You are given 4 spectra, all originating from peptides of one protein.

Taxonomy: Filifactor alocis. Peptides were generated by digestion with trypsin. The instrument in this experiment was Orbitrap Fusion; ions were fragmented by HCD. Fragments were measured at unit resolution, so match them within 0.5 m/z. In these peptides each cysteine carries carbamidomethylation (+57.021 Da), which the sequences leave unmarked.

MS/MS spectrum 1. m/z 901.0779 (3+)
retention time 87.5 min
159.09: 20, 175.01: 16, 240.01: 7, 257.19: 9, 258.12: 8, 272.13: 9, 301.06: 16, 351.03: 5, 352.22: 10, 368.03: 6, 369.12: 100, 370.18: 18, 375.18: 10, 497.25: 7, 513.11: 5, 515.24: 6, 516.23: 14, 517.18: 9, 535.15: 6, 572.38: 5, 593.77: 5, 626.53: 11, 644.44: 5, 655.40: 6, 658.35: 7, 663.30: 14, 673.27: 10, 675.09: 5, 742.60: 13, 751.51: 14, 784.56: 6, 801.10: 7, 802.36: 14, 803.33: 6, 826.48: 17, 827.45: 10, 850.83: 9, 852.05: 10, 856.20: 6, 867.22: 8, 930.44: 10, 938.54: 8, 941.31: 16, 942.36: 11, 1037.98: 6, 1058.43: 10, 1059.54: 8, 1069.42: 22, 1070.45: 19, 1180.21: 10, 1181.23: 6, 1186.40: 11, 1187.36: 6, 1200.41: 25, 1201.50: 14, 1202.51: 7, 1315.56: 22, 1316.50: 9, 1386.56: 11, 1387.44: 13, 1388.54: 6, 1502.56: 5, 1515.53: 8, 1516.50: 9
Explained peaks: 159.09: imm. W, 175.01: y1, 272.13: y2, 301.06: b2, 352.22: y3-NH3, 369.12: y3, 370.18: y3 iso1, 497.25: b4-H2O, 515.24: b4, 516.23: y4, 535.15: y8^2+, 572.38: b5, 593.77: b10^2+, 655.40: b6-H2O, 658.35: b11^2+, 663.30: y5, 673.27: b6, 751.51: b12^2+, 802.36: b7, 803.33: b7 iso1, 826.48: y6, 827.45: y6 iso1, 930.44: b8, 938.54: b15^2+, 941.31: y7, 942.36: y7 iso1, 1058.43: b9, 1059.54: b9 iso1, 1069.42: y8, 1186.40: b10, 1187.36: b10 iso1, 1200.41: y9, 1201.50: y9 iso1, 1315.56: b11, 1316.50: b11 iso1, 1386.56: y10, 1515.53: y11, 1516.50: y11 iso1
Proposed peptide: HYTLGTEQQQEWMQDYFFPPR (99%)

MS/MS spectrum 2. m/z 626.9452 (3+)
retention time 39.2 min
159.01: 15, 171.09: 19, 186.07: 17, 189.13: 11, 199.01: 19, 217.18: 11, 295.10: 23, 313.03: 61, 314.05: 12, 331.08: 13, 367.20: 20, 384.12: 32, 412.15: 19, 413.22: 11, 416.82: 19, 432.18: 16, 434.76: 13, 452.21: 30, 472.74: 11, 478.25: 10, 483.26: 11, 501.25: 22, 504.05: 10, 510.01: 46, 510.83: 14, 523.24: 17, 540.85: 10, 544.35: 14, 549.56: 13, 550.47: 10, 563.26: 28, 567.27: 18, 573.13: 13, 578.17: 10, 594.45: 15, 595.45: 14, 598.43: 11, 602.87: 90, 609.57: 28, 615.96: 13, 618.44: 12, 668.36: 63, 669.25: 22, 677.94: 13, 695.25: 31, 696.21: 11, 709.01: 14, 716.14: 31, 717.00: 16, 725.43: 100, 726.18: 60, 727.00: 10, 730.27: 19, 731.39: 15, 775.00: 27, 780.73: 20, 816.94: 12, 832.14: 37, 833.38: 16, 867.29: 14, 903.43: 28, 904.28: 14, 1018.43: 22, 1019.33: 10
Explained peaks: 159.01: imm. W, 189.13: a2, 199.01: b2-H2O, 217.18: b2, 313.03: b3-H2O, 331.08: b3, 412.15: b4-H2O, 416.82: y7^2+, 452.21: y8^2+, 510.01: y9^2+, 523.24: y4, 544.35: b5, 602.87: y10^2+, 668.36: y11^2+, 695.25: y6, 696.21: y6 iso1, 725.43: y12^2+, 775.00: y13^2+, 832.14: y14^2+ or y7, 903.43: y8, 904.28: y8 iso1, 1018.43: y9, 1019.33: y9 iso1
Proposed peptide: ESNVNMWDAHGDGYRK (99%)

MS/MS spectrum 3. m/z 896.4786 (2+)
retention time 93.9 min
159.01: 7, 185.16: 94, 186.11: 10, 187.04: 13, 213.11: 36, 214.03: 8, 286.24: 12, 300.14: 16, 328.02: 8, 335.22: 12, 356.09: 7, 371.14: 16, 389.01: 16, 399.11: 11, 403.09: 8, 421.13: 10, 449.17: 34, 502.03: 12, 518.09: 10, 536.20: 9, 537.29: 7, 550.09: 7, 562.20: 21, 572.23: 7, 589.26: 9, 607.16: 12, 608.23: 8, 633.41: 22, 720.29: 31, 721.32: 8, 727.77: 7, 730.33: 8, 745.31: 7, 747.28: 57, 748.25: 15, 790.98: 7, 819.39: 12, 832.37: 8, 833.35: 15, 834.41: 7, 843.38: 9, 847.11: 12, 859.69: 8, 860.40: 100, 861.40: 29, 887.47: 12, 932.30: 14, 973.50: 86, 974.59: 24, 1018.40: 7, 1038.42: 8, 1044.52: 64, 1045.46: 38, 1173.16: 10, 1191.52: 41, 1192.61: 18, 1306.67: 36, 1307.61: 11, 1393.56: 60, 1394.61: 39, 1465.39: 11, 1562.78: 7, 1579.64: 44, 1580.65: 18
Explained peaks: 185.16: a2, 213.11: b2, 300.14: a3, 328.02: b3, 335.22: y3, 371.14: a4, 399.11: b4, 449.17: y4, 562.20: y5, 633.41: y6, 720.29: a7, 730.33: y7-NH3 or b7-H2O, 747.28: y7, 748.25: b7, 819.39: b8, 843.38: y8-NH3, 847.11: y16^2+, 860.40: y8, 861.40: y8 iso1, 887.47: prec-H2O^2+, 932.30: b9, 973.50: y9, 974.59: y9 iso1, 1044.52: y10, 1191.52: y11, 1192.61: y11 iso1, 1306.67: y12, 1307.61: y12 iso1, 1393.56: y13, 1394.61: y13 iso1, 1562.78: y15-NH3, 1579.64: y15, 1580.65: y15 iso1
Proposed peptide: VIDASDFAIINAINSTK (99%)

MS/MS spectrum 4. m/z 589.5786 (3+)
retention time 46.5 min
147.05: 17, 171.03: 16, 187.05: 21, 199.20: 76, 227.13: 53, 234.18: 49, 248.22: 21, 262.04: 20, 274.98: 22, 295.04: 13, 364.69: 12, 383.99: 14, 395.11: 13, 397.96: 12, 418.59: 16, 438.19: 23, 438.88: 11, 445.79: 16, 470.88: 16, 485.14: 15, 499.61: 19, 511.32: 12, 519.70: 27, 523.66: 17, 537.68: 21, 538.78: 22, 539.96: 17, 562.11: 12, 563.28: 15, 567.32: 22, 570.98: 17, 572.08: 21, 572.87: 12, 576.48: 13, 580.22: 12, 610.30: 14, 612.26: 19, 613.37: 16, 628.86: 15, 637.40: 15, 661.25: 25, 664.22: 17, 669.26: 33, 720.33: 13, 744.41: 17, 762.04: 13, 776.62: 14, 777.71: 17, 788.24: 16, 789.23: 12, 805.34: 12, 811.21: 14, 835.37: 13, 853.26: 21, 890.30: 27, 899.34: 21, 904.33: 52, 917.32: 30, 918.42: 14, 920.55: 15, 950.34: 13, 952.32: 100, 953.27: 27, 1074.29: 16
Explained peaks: 199.20: b2-H2O, 395.11: y3, 445.79: y8^2+, 538.78: y9^2+, 567.32: y5, 612.26: y10^2+, 669.26: y11^2+, 890.30: y8
Proposed peptide: ESNVNM(ox)WDAHGDGYR (98%)

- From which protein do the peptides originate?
  Uncharacterized protein (HMPREF0389_00225, D6GRL9).

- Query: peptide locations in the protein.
  HYTLGTEQQQEWMQDYFFPPR (5-25), ESNVNMWDAHGDGYR (184-198), ESNVNMWDAHGDGYRK (184-199), VIDASDFAIINAINSTK (216-232).

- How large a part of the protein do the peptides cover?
  54 of 405 residues (13%).